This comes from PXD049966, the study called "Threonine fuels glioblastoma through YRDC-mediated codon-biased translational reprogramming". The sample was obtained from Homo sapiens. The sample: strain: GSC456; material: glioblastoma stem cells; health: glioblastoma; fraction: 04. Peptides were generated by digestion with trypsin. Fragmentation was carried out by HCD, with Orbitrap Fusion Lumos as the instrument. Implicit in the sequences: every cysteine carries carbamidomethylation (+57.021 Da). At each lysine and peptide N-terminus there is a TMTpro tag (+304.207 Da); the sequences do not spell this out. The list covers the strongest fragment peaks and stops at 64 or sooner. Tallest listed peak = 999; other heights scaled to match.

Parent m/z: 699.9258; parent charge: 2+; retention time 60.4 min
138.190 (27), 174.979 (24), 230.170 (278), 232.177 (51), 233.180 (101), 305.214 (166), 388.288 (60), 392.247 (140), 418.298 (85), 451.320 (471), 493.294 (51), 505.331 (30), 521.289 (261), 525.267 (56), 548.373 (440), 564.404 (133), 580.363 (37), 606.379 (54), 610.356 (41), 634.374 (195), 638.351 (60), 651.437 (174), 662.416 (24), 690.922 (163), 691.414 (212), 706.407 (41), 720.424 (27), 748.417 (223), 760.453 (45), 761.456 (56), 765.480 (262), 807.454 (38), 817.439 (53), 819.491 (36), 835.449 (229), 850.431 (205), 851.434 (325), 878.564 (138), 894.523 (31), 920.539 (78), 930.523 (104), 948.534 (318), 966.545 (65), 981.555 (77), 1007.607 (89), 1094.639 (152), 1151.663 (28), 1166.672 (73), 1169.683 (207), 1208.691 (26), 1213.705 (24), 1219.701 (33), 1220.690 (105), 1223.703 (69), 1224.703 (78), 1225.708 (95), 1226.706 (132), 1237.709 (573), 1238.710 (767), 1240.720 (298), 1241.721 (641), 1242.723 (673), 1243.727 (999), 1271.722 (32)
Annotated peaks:
ion	m/z
y1 +K	451.320
y2 +L	564.404
y3 +S	651.437
y4 +N	765.480
y5 +I	878.564
y6 +E	1007.607
b1 +S	392.247
b2 +E	521.289
b3 +I	634.374
b4 +N	748.417
b5 +S	835.449
b6 +L	948.534
b5-H2O	817.439
b6-H2O	930.523
a2	493.294
a3	606.379
a4	720.424
a5	807.454
a6	920.539
p-H2O^2+	690.922
p-NH3^2+	691.414
whole tag	305.214
Candidates: {"SEINSLK": "99%"}
Modified residues: only the fixed ones; Molecular formula: C49[13C]14H109N11[15N]4O19; Intensity explained: 33%; Bond coverage: 6 of 6; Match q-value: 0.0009